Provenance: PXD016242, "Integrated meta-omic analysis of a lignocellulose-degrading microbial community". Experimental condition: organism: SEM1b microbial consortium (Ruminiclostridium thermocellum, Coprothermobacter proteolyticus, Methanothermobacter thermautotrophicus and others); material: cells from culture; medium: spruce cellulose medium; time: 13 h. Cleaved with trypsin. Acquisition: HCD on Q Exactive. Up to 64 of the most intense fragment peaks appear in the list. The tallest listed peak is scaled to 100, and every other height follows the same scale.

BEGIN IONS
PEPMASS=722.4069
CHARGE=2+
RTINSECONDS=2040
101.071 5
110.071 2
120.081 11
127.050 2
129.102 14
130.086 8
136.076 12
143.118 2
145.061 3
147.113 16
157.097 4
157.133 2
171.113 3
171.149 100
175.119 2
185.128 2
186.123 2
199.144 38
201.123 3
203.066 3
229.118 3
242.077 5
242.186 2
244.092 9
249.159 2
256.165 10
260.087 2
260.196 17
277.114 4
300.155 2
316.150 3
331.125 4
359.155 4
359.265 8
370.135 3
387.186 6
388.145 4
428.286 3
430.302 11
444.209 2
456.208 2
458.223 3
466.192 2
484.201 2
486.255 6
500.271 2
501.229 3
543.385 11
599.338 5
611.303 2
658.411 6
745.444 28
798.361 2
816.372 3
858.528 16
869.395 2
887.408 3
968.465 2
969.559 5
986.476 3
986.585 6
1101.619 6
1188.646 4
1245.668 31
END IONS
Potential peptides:
  VVGSDQLSDLAVLK - 99%
PTMs: none | Formula: C63H110N16O22 | Matched intensity: 83% | Bonds covered: 12 of 13 | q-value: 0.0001 | From protein: DO serine protease (htrA, B5YA04) | Residues: 152-165 | Taxon: Coprothermobacter proteolyticus | Neutral mass: 1442.799 Da | Residues the ladder does not order: none
Ion assignments: 101.071 (imm(Q)); 127.050 (int. GS-H2O); 129.102 (y1-H2O); 130.086 (y1-NH3); 143.118 (int. AV-CO); 145.061 (int. GS); 147.113 (y1); 157.097 (int. VG); 157.133 (int. LA-CO); 171.113 (int. AV); 171.149 (a2); 185.128 (int. LA); 199.144 (b2); 201.123 (int. LS); 203.066 (int. SD); 229.118 (int. DL); 242.077 (int. GSD-H2O); 242.186 (y2-H2O); 244.092 (int. DQ); 256.165 (b3); 260.087 (int. GSD); 260.196 (y2); 300.155 (int. DLA); 316.150 (int. LSD); 331.125 (int. SDQ); 359.155 (int. VGSD); 359.265 (y3); 387.186 (int. SDLA); 388.145 (int. GSDQ); 430.302 (y4); 444.209 (int. SDQL); 458.223 (b5); 543.385 (y5); 658.411 (y6); 745.444 (y7); 858.528 (y8); 969.559 (y9-NH3); 986.585 (y9); 1101.619 (y10); 1188.646 (y11); 1245.668 (y12)